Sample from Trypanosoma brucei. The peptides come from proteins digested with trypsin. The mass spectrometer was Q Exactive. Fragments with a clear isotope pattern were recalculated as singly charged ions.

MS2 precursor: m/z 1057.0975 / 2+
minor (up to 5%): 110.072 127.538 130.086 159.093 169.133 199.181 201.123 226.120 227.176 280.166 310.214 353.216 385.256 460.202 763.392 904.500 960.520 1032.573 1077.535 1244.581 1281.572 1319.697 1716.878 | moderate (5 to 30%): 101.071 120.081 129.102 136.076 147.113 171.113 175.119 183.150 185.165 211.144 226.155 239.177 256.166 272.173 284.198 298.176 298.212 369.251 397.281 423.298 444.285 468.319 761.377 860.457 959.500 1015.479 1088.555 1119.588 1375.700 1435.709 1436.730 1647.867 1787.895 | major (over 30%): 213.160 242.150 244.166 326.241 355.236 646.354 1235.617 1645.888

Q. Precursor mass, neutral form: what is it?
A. Take the m/z, subtract 1.00728, multiply what remains by 2, and you get 2112.180 Da.

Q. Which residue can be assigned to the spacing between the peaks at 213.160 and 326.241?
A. That is a gap of 113.081, so it matches leucine or isoleucine (L/I) (residue mass 113.084).

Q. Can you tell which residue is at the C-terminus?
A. Arginine, written R.

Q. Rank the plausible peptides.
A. VLIAAPISLFEVVDGTAIER
Estimated confidence: confident

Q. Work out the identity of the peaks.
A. y1 at 175.119, y6 at 646.354, y7 at 761.377, y8 at 860.457, y9 at 959.500, y10 at 1088.555, y11 at 1235.617, y15 at 1645.888, b2 at 213.160, b3 at 326.241, b4 at 397.281, b5 at 468.319, a2 at 185.165, PI-CO internal at 183.150, LI-CO internal at 199.181, IS internal at 201.123, PI internal at 211.144, LI internal at 227.176, IAA internal at 256.166, PIS-H2O internal at 280.166, PIS internal at 298.176, LIA internal at 298.212, IAAP internal at 353.216, LIAA internal at 369.251, immonium F at 120.081